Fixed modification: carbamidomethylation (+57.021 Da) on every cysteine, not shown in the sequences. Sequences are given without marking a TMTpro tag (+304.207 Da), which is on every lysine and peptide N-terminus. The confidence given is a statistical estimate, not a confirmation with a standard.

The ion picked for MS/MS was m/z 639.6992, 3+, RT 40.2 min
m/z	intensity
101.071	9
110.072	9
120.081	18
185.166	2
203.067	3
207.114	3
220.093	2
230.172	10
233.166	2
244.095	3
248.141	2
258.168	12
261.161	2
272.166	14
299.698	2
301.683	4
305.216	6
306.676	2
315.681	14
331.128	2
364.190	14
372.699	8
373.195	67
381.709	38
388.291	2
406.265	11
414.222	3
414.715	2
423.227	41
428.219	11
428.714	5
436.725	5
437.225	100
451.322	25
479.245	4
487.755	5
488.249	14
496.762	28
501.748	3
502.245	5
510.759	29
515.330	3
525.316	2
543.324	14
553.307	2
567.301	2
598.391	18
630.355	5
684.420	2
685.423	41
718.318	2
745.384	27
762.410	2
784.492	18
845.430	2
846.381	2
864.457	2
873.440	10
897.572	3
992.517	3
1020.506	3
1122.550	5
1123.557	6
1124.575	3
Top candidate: THSDQFLVSFK
Chance of being right: 0.99
Runners-up: -
Mods: only the fixed ones; Elemental formula: C76[13C]14H139N17[15N]4O24; Calculated mass: 1916.0653 Da; Mass error: +5.5 ppm; Intensity explained: 70%; Bond coverage: 10 of 10; Protein match: ATP synthase F(1) complex subunit gamma, mitochondrial (Atp5f1c, Q91VR2); Taxon: Mus musculus; Order not fixed by the main ion series: none
Peak annotations: {"101.071": "imm. Q", "110.072": "imm. H", "120.081": "imm. F", "203.067": "internal SD", "233.166": "internal FL-CO", "244.095": "internal DQ", "261.161": "internal FL", "272.166": "b2++", "299.698": "y2++", "305.216": "cleaved tag", "306.676": "b3-H2O++", "315.681": "b3++", "331.128": "internal SDQ", "364.190": "b4-H2O++", "373.195": "b4++", "406.265": "b1", "428.219": "b5-H2O++", "428.714": "b5-NH3++", "437.225": "b5++", "451.322": "y1", "501.748": "b6-H2O++", "502.245": "b6-NH3++", "510.759": "b6++", "515.330": "a2", "525.316": "b2-H2O", "543.324": "b2", "567.301": "b7++", "598.391": "y2", "630.355": "b3", "685.423": "y3", "745.384": "b4", "784.492": "y4", "873.440": "b5", "897.572": "y5", "992.517": "a6", "1020.506": "b6"}

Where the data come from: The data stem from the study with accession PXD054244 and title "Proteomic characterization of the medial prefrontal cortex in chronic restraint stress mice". Biological source: Mus musculus. Enzymatic digestion was performed using trypsin. Data acquired on Orbitrap Fusion Lumos.